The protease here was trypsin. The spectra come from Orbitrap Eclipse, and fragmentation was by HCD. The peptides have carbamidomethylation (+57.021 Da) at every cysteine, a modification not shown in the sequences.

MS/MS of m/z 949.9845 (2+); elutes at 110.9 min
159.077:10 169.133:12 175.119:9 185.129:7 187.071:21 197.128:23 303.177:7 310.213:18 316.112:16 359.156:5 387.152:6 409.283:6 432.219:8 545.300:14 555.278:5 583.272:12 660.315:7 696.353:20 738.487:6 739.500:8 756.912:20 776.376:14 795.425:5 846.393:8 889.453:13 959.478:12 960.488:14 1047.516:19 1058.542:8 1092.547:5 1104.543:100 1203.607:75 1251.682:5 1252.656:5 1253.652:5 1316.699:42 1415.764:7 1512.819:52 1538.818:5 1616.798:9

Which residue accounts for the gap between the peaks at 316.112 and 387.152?
Difference 71.040, in line with alanine (A) (residue mass 71.037).

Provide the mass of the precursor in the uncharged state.
Mass (neutral) 1897.954 Da, computed as (m/z − 1.00728) × 2.

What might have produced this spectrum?
GEEAPVIVGSALCALEQR (0.99)

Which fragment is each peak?
159.077 is a2, 169.133 is internal-PV-CO, 175.119 is y1, 185.129 is internal-AL, 187.071 is b2, 197.128 is internal-PV, 303.177 is y2, 310.213 is internal-PVI, 316.112 is b3, 359.156 is a4, 387.152 is b4, 409.283 is internal-PVIV, 432.219 is y3, 545.300 is y4, 555.278 is a6, 583.272 is b6, 696.353 is b7, 756.912 is y14++, 776.376 is y6, 795.425 is b8, 889.453 is y7, 960.488 is y8, 1047.516 is y9, 1104.543 is y10, 1203.607 is y11, 1316.699 is y12, 1415.764 is y13, 1512.819 is y14

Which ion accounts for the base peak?
The ion at m/z 1104.543 is y10, corresponding to the last 10 residues (GSALCALEQR), charge 1+.

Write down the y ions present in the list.
y1, y2, y3, y4, y6, y7, y8, y9, y10, y11, y12, y13 and y14.